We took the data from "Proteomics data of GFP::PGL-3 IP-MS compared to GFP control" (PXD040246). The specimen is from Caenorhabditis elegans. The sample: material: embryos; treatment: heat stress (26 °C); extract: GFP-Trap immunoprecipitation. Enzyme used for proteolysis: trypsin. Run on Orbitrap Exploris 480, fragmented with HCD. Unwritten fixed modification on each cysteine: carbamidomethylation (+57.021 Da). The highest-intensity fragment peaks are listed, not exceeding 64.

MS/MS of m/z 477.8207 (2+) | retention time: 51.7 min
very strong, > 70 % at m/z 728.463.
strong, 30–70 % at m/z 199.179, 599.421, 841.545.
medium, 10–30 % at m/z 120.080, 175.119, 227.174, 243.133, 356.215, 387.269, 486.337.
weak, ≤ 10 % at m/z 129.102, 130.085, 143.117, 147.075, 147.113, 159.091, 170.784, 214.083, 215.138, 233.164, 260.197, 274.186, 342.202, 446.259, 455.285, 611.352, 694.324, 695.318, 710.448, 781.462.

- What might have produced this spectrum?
  ILELVLVR (99%)

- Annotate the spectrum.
  175.12: y1, 199.18: a2, 215.14: int LE-28, 227.17: b2, 243.13: int LE, 274.19: y2, 342.20: int ELV, 356.22: b3, 387.27: y3, 455.29: int LELV, 486.34: y4, 599.42: y5, 710.45: y6-18, 728.46: y6, 841.55: y7